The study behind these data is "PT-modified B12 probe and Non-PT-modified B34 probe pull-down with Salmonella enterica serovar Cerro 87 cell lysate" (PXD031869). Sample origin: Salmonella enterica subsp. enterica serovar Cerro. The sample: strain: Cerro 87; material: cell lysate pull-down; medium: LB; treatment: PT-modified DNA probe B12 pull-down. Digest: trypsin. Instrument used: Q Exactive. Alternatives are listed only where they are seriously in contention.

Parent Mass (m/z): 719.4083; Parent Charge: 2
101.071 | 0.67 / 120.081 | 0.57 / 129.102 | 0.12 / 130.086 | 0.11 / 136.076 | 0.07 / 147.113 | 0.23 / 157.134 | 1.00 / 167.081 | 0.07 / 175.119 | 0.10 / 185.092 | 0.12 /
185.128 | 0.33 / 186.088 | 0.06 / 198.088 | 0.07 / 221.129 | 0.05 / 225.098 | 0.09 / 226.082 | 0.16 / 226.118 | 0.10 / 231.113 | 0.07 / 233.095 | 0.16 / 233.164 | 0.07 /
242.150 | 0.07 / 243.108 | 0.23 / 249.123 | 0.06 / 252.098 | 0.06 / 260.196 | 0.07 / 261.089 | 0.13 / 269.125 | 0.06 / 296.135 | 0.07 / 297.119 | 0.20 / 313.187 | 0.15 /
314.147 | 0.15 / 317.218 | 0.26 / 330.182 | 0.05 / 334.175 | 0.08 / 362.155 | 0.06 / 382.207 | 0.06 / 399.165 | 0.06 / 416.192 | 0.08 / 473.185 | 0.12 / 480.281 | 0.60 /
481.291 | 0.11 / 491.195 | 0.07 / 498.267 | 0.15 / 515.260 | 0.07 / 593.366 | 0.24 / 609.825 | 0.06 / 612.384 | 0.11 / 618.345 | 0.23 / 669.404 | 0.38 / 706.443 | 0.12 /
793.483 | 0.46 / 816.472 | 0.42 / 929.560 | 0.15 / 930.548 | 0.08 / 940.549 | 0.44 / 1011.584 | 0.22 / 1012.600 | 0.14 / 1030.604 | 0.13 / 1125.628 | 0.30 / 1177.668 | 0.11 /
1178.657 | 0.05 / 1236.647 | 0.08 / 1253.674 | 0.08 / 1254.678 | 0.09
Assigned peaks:
| m/z | ion |
|---|---|
| 147.113 | y1 |
| 260.196 | y2 |
| 317.218 | y3 |
| 480.281 | y4 |
| 593.366 | y5 |
| 706.443 | y6 |
| 793.483 | y7 |
| 940.549 | y8 |
| 1011.584 | y9 |
| 1125.628 | y10 |
| 185.128 | b2 |
| 313.187 | b3 |
| 498.267 | b5 |
| 129.102 | y1-H2O |
| 130.086 | y1-NH3 |
| 618.345 | y11-H2O²⁺ |
| 157.134 | a2 |
| 186.088 | int(NA) |
| 242.150 | int(IQ) |
| 243.108 | int(QN) |
| 314.147 | int(QNA) |
| 334.175 | int(IYG) |
| 101.071 | imm Q |
| 120.081 | imm F |
| 136.076 | imm Y |
Best match: AIQNAFSLIYGLK
Reliability: very high, 99%
Competing matches: none in contention
Modifications: none | Molecular formula: C68H108N16O18 | Backbone bonds with an ion: 11 of 12 | Protein match: ParA family protein (A8D33_23720, A0A3V7DK01) | Residues: 197-209 | Organism: Salmonella enterica | Precursor neutral mass: 1436.802 Da | Residues the ladder does not order: A1-I2